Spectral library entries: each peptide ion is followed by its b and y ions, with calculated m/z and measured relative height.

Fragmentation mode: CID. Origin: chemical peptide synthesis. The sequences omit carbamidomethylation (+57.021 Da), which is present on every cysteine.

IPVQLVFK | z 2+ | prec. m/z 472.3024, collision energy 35
	211.144 ... 3 [b2]
	294.181 ... 3 [y2]
	310.213 ... 1 [b3]
	367.234 ... 2 [y6++]
	415.760 ... 100 [y7++]
	438.271 ... 1 [b4]
	506.334 ... 3 [y4]
	634.392 ... 6 [y5]
	650.424 ... 3 [b6]
	733.461 ... 17 [y6]
	797.492 ... 2 [b7]
	830.513 ... 19 [y7]

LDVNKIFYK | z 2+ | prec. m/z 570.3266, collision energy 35
	229.118 ... 9 [b2]
	310.176 ... 17 [y2]
	328.187 ... 3 [b3]
	342.208 ... 1 [b6++]
	406.737 ... 6 [y6++]
	442.230 ... 4 [b4]
	456.271 ... 100 [y7++]
	457.245 ... 28 [y3]
	513.785 ... 49 [y8++]
	683.409 ... 13 [b6]
	698.424 ... 15 [y5]
	812.466 ... 33 [y6]
	830.477 ... 16 [b7]
	911.535 ... 23 [y7]
	993.540 ... 20 [b8]
	1026.562 ... 6 [y8]

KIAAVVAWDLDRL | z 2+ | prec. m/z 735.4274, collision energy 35
	242.186 ... 6 [b2]
	288.203 ... 14 [y2]
	313.223 ... 10 [b3]
	327.221 ... 3 [b7++]
	384.261 ... 9 [b4]
	403.230 ... 6 [y3]
	409.214 ... 1 [y6++]
	483.329 ... 31 [b5]
	494.267 ... 2 [y8++]
	516.314 ... 33 [y4]
	534.316 ... 2 [b10++]
	543.801 ... 4 [y9++]
	579.319 ... 13 [y10++]
	582.397 ... 36 [b6]
	591.830 ... 2 [b11++]
	614.838 ... 3 [y11++]
	631.341 ... 28 [y5]
	653.434 ... 40 [b7]
	669.880 ... 66 [b12++]
	671.380 ... 18 [y12++]
	817.420 ... 61 [y6]
	839.514 ... 25 [b8]
	888.457 ... 87 [y7]
	954.541 ... 28 [b9]
	987.526 ... 100 [y8]
	1067.625 ... 14 [b10]
	1086.594 ... 37 [y9]
	1157.631 ... 19 [y10]
	1182.652 ... 13 [b11]
	1228.668 ... 60 [y11]
	1341.753 ... 22 [y12]

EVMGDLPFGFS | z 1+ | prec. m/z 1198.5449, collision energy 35
	554.261 ... 76 [y5]
	645.291 ... 8 [b6]
	667.345 ... 11 [y6]
	742.344 ... 1 [b7]
	839.393 ... 5 [y8]
	889.412 ... 13 [b8]
	946.434 ... 12 [b9]
	970.434 ... 21 [y9]
	1093.502 ... 100 [b10]

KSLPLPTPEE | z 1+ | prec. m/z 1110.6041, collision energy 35
	374.156 ... 37 [y3]
	426.271 ... 3 [b4]
	475.203 ... 4 [y4]
	539.355 ... 31 [b5]
	572.256 ... 75 [y5]
	636.408 ... 2 [b6]
	685.340 ... 8 [y6]
	737.456 ... 41 [b7]
	782.393 ... 100 [y7]
	834.508 ... 2 [b8]
	895.477 ... 38 [y8]
	963.551 ... 38 [b9]
	982.509 ... 13 [y9]

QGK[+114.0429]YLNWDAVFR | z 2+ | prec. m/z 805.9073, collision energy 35
	322.187 ... 51 [y2]
	397.203 ... 1 [y6++]
	421.256 ... 26 [y3]
	428.225 ... 9 [b3]
	492.293 ... 60 [y4]
	591.289 ... 3 [b4]
	592.298 ... 1 [y9++]
	607.320 ... 59 [y5]
	645.317 ... 1 [b10++]
	704.373 ... 8 [b5]
	713.367 ... 23 [y10++]
	718.852 ... 2 [b11++]
	741.878 ... 12 [y11++]
	793.399 ... 48 [y6]
	818.416 ... 3 [b6]
	907.442 ... 100 [y7]
	1004.495 ... 5 [b7]
	1020.526 ... 55 [y8]
	1119.522 ... 4 [b8]
	1183.589 ... 55 [y9]
	1190.559 ... 3 [b9]
	1289.627 ... 5 [b10]
	1425.727 ... 1 [y10]
	1436.696 ... 2 [b11]

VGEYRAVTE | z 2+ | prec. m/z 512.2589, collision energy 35
	148.060 ... 5 [y1]
	157.097 ... 2 [b2]
	249.108 ... 45 [y2]
	286.140 ... 4 [b3]
	348.177 ... 1 [y3]
	388.208 ... 4 [b7++]
	419.214 ... 2 [y4]
	434.214 ... 7 [y7++]
	438.732 ... 20 [b8++]
	449.203 ... 3 [b4]
	462.725 ... 7 [y8++]
	575.315 ... 7 [y5]
	605.304 ... 7 [b5]
	676.341 ... 9 [b6]
	738.378 ... 16 [y6]
	775.410 ... 100 [b7]
	867.421 ... 10 [y7]
	876.457 ... 32 [b8]
	924.442 ... 13 [y8]

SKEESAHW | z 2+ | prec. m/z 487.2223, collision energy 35
	205.097 ... 15 [y1]
	216.134 ... 33 [b2]
	342.156 ... 16 [y2]
	345.177 ... 15 [b3]
	385.177 ... 33 [b7++]
	413.193 ... 6 [y3]
	443.706 ... 15 [y7++]
	474.219 ... 9 [b4]
	500.225 ... 17 [y4]
	561.251 ... 2 [b5]
	629.268 ... 29 [y5]
	632.289 ... 8 [b6]
	758.310 ... 100 [y6]
	769.348 ... 47 [b7]

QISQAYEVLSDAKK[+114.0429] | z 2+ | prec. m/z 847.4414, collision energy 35
	261.156 ... 13 [y1]
	329.182 ... 3 [b3]
	389.251 ... 16 [y2]
	457.241 ... 2 [b4]
	460.288 ... 49 [y3]
	502.275 ... 2 [y8++]
	528.278 ... 5 [b5]
	575.315 ... 32 [y4]
	583.806 ... 1 [y9++]
	619.325 ... 3 [y10++]
	662.347 ... 100 [y5]
	683.354 ... 5 [y11++]
	691.341 ... 5 [b6]
	717.367 ... 2 [b13++]
	726.870 ... 28 [y12++]
	775.431 ... 87 [y6]
	783.412 ... 8 [y13++]
	820.384 ... 14 [b7]
	874.499 ... 48 [y7]
	919.452 ... 16 [b8]
	1003.542 ... 50 [y8]
	1032.536 ... 18 [b9]
	1119.568 ... 5 [b10]
	1166.605 ... 48 [y9]
	1234.595 ... 10 [b11]
	1237.642 ... 26 [y10]
	1305.632 ... 6 [b12]
	1365.701 ... 5 [y11]
	1433.727 ... 7 [b13]
	1452.733 ... 22 [y12]

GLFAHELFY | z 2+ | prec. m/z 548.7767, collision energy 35
	182.081 ... 33 [y1]
	318.181 ... 2 [b3]
	329.150 ... 53 [y2]
	384.706 ... 1 [b7++]
	442.234 ... 3 [y3]
	458.240 ... 23 [b8++]
	463.724 ... 13 [y7++]
	520.266 ... 6 [y8++]
	526.277 ... 18 [b5]
	571.276 ... 1 [y4]
	655.320 ... 2 [b6]
	708.335 ... 2 [y5]
	768.404 ... 69 [b7]
	779.372 ... 3 [y6]
	915.472 ... 100 [b8]
	926.441 ... 8 [y7]

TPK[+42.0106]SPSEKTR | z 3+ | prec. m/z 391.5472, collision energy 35
	199.108 ... 8 [b2]
	276.167 ... 8 [y2]
	359.198 ... 10 [y6++]
	369.213 ... 5 [b3]
	385.190 ... 100 [b7++]
	402.714 ... 28 [y7++]
	404.262 ... 8 [y3]
	456.245 ... 3 [b4]
	487.767 ... 83 [y8++]
	533.304 ... 5 [y4]
	536.293 ... 88 [y9++]
	717.389 ... 5 [y6]

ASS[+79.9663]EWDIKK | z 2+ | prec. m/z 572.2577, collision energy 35
	275.208 ... 12 [y2]
	326.075 ... 9 [b3]
	345.203 ... 2 [y5++]
	388.292 ... 38 [y3]
	409.724 ... 23 [y6++]
	455.117 ... 6 [b4]
	493.223 ... 53 [y7++]
	499.205 ... 10 [b8++]
	503.319 ... 26 [y4]
	536.739 ... 9 [y8++]
	641.197 ... 11 [b5]
	689.398 ... 36 [y5]
	756.224 ... 30 [b6]
	818.441 ... 100 [y6]
	869.308 ... 10 [b7]
	985.439 ... 7 [y7]
	997.403 ... 7 [b8]

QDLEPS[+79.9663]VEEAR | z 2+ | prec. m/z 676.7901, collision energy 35
	244.093 ... 3 [b2]
	246.156 ... 2 [y2]
	357.177 ... 3 [b3]
	375.199 ... 2 [y3]
	434.184 ... 6 [y7++]
	486.219 ... 22 [b4]
	498.705 ... 2 [y8++]
	504.241 ... 100 [y4]
	555.247 ... 3 [y9++]
	583.272 ... 3 [b5]
	603.310 ... 2 [y5]
	612.761 ... 24 [y10++]
	770.308 ... 4 [y6]
	867.361 ... 41 [y7]
	978.382 ... 2 [b8]
	996.403 ... 2 [y8]
	1109.487 ... 1 [y9]